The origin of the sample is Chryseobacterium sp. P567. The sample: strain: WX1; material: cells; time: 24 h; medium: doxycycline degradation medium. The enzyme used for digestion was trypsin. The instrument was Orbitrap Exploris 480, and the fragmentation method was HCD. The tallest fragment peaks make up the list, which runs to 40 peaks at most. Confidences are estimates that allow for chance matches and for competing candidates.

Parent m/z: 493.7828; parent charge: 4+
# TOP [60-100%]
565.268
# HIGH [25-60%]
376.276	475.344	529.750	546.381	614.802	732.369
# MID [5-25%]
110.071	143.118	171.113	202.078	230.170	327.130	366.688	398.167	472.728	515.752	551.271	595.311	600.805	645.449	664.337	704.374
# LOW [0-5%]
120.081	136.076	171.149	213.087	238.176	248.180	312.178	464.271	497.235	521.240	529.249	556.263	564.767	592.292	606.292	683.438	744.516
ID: (tmt)-SFMHPDNAVVVAVK(tmt)
P(correct): 99%
Formula: C84[13C]8H148N20[15N]2O23S | Theoretical neutral mass: 1971.1017 Da | Matched intensity: 87% | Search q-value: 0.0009 | Neutral mass: 1971.102 Da | Specificity: one end was not made by the enzyme | Order not fixed by the main ion series: S1-F2, P5-D6
What each peak is:
565.268 → b8^2
376.276 → y1
529.750 → b7^2
614.802 → b9^2
475.344 → y2
546.381 → y3
732.369 → b4
472.728 → b6^2
595.311 → b3
645.449 → y4
664.337 → b10^2
143.118 → int(AV-CO)
230.170 → intact tag
398.167 → int(PDNA)
327.130 → int(PDN)
110.071 → imm H
171.113 → int(AV)
366.688 → b4^2
704.374 → a4
556.263 → b8-H2O^2
606.292 → b9-NH3^2
213.087 → int(PD)
497.235 → int(PDNAV)
238.176 → y2^2
120.081 → imm F
521.240 → b7-NH3^2
464.271 → b2
744.516 → y5